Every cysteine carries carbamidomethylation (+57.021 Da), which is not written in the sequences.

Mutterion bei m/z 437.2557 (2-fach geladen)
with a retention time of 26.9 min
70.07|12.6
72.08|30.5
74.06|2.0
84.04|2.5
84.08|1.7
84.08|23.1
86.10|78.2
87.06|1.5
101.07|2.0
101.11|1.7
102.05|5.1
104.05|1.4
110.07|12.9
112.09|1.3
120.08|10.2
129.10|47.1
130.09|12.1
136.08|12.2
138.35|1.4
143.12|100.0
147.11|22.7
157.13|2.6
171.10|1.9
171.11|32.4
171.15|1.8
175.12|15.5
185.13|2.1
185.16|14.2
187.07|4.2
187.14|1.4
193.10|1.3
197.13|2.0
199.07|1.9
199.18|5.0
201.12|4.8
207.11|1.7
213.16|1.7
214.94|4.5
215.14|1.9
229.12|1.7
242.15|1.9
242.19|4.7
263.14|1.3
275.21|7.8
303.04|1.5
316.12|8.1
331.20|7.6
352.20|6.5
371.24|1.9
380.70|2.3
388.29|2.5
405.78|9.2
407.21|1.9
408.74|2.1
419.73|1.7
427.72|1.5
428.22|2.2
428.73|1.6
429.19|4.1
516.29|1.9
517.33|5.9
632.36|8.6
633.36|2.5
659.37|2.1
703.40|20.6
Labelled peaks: 84.04 is E-18 immonium | 84.08 is K-17 immonium | 86.10 is L/I immonium | 101.11 is K immonium | 102.05 is E immonium | 129.10 is y1-18 | 130.09 is y1-17 | 143.12 is a2 | 147.11 is y1 | 157.13 is int(LA-28) | 171.11 is b2 | 185.13 is int(LA) | 187.07 is int(AD) | 242.15 is b3 | 242.19 is int(LK) | 275.21 is y2 | 352.20 is y6^2+ | 388.29 is y3 | 408.74 is y7^2+ | 429.19 is int(LADE) | 517.33 is y4 | 632.36 is y5 | 703.40 is y6
Plausible peptides:
  GLADELKK: 0.99
Chemical formula: C38H68N10O13; Error: +0.1 ppm; Explained intensity: 67%; Backbone bonds with an ion: 7 of 7; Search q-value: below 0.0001; From protein: Trifunctional purine biosynthetic protein adenosine-3 (A0A7M7G3M4); Organism: Nasonia vitripennis; Neutral mass: 872.497 Da

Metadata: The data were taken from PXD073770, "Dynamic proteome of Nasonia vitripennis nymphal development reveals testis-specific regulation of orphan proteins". The specimen is from Nasonia vitripennis. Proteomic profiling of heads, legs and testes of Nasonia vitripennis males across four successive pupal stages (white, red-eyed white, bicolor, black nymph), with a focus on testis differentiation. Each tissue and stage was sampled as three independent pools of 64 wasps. Protease used: trypsin. What were the spectra measured on? Q Exactive HF.